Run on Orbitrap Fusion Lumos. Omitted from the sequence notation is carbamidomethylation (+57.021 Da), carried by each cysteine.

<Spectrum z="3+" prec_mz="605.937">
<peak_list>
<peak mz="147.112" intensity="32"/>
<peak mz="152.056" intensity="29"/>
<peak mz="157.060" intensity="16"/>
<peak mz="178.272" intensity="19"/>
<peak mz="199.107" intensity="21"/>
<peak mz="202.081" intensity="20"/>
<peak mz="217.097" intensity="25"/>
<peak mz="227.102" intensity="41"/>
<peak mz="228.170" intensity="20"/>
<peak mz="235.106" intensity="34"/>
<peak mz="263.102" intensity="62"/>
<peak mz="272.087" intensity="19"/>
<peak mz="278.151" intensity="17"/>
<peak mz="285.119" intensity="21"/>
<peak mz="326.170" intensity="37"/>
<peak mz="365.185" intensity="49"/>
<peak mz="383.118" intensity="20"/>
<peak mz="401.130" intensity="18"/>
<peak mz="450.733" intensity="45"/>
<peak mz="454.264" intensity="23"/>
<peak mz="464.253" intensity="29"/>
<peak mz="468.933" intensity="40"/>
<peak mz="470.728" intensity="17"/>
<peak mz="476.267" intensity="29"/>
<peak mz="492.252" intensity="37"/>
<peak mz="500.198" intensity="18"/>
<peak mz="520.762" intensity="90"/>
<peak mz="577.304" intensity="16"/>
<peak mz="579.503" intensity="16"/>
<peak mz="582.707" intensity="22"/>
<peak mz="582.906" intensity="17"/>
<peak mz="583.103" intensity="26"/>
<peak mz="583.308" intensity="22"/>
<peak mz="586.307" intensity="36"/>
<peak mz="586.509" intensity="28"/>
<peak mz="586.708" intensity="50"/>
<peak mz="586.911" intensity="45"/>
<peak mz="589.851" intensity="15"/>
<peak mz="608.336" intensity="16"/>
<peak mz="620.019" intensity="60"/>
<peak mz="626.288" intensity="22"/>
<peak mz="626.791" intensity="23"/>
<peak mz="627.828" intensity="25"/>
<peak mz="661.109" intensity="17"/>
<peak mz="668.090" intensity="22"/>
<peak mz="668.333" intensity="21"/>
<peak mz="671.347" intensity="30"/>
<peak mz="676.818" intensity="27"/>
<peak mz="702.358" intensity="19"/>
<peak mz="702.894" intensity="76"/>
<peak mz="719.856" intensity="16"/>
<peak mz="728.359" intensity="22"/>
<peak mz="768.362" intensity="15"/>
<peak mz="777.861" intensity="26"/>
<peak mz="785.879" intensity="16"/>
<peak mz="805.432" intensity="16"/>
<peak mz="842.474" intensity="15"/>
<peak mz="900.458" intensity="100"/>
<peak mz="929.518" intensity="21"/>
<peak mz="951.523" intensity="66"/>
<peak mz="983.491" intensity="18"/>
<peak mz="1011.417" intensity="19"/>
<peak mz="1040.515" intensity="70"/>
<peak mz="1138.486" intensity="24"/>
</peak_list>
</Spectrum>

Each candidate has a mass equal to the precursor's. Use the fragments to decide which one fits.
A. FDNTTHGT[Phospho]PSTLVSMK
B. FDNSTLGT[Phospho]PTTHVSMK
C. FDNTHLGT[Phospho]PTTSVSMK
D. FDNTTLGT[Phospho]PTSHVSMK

Choose B, FDNSTLGT[Phospho]PTTHVSMK. The b and y ion matches total 5 for A, 11 for B, 6 for C and 5 for D.

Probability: 99%
Identified fragments: 147.112 [y1], 199.107 [PT internal], 202.081 [NS internal], 235.106 [a2], 263.102 [b2], 278.151 [y2], 365.185 [y3], 450.733 [y8^2+], 464.253 [y4], 492.252 [y9-H3PO4^2+], 520.762 [y10-H3PO4^2+], 577.304 [y11-H3PO4^2+], 626.288 [y11^2+], 626.791 [y11^2+ isotope], 627.828 [y12-H3PO4^2+], 671.347 [y13-H3PO4^2+], 676.818 [y12^2+], 702.358 [y6], 728.359 [y14-H3PO4^2+], 785.879 [y15-H3PO4^2+], 900.458 [y8], 983.491 [y9-H3PO4], 1040.515 [y10-H3PO4], 1138.486 [y10]